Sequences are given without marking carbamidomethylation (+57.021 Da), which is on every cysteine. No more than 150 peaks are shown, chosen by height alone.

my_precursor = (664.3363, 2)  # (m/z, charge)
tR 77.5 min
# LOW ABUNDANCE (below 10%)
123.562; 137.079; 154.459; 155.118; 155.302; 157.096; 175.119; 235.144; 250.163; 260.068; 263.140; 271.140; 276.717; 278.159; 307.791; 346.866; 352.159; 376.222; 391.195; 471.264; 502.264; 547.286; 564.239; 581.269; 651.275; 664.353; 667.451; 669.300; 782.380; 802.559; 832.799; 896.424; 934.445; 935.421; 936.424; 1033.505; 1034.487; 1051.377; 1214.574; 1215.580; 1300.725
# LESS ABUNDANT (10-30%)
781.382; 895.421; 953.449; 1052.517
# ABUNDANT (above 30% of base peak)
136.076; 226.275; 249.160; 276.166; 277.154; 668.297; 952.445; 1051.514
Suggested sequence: LYVGNLSW(kyn)DTR
Match confidence: fairly high, 90%
Mods: oxidation to kynurenine on W8 | Molecular formula: C59H90N16O19 | Error: +0.9 ppm | Bond coverage: 10 of 10 | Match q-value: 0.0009 | Source protein: RRM domain-containing protein (CHLRE_09g392350v5, A0A2K3DDE6) | Position in protein: 5-15 | Order taken from the database: none
Fragment matches:
m/z 175.119: y(1)
m/z 276.166: y(2)
m/z 391.195: y(3)
m/z 581.269: y(4)
m/z 668.297: y(5)
m/z 781.382: y(6)
m/z 895.421: y(7)
m/z 952.445: y(8)
m/z 1051.514: y(9)
m/z 1214.574: y(10)
m/z 277.154: b(2)
m/z 376.222: b(3)
m/z 547.286: b(5)
m/z 564.239: y(4)-NH3
m/z 651.275: y(5)-NH3
m/z 934.445: y(8)-H2O
m/z 935.421: y(8)-NH3
m/z 1033.505: y(9)-H2O
m/z 1034.487: b(9)-H2O
m/z 249.160: a(2)
m/z 157.096: int VG
m/z 235.144: int YV-CO
m/z 263.140: int YV
m/z 271.140: int VGN
m/z 136.076: immonium Y
m/z 137.079: immonium Y M+1
m/z 250.163: a(2) M+1
m/z 278.159: b(2) M+1
m/z 669.300: y(5) M+1
m/z 782.380: y(6) M+1
m/z 896.424: y(7) M+1
m/z 936.424: y(8)-NH3 M+1
m/z 953.449: y(8) M+1
m/z 1052.517: y(9) M+1
m/z 1215.580: y(10) M+1

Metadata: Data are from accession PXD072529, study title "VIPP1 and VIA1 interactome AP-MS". Species in the dataset: Synechocystis sp. PCC 6803 and Chlamydomonas reinhardtii. The sample: extract: co-immunoprecipitation eluate, in-gel trypsin digest. Enzyme used for proteolysis: trypsin. The peptide ions were fragmented by HCD.